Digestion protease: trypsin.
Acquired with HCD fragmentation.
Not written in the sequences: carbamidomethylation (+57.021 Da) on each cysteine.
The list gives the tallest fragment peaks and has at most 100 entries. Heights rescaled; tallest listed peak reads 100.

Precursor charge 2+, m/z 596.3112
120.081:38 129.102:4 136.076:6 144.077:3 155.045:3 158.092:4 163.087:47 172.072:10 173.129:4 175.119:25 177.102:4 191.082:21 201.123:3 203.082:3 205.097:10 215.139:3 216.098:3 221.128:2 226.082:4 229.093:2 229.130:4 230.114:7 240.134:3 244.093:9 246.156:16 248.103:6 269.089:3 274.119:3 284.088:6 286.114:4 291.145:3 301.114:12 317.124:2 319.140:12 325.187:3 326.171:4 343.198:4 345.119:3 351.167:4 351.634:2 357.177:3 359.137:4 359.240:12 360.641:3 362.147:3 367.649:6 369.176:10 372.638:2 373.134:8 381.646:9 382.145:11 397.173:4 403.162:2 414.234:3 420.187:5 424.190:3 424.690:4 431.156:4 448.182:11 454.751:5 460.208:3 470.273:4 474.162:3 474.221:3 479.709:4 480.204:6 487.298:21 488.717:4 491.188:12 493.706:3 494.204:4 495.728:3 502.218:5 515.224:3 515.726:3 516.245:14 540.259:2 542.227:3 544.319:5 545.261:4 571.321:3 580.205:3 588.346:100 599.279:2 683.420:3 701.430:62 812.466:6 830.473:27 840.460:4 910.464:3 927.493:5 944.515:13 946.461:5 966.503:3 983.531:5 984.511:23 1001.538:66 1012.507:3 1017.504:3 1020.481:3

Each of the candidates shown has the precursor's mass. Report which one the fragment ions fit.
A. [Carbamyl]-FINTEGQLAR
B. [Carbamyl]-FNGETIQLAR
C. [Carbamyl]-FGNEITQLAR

Answer: C
The matched b and y ions number 9 for A, 12 for B and 15 for C.

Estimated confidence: confident, 99%
Identified fragments: 175.119 y1 +R | 246.156 y2 +A | 359.240 y3 +L | 487.298 y4 +Q | 588.346 y5 +T | 701.430 y6 +I | 830.473 y7 +E | 944.515 y8 +N | 1001.538 y9 +G | 191.082 b1 +[Carbamyl]-F | 248.103 b2 +G | 362.147 b3 +N | 491.188 b4 +E | 946.461 b8 | 1017.504 b9 +A | 158.092 y1-17 | 229.130 y2-17 | 470.273 y4-17 | 571.321 y5-17 | 683.420 y6-18 | 812.466 y7-18 | 927.493 y8-17 | 983.531 y9-18 | 984.511 y9-17 | 345.119 b3-17 | 474.162 b4-17 | 163.087 a1 | 144.077 int. GN-28 | 172.072 int. GN | 215.139 int. IT | 216.098 int. NE-28 | 226.082 int. NE-18 | 230.114 int. TQ | 244.093 int. NE | 301.114 int. GNE | 325.187 int. ITQ-18 | 343.198 int. ITQ | 357.177 int. NEI | 414.234 int. TQLA | 120.081 F immonium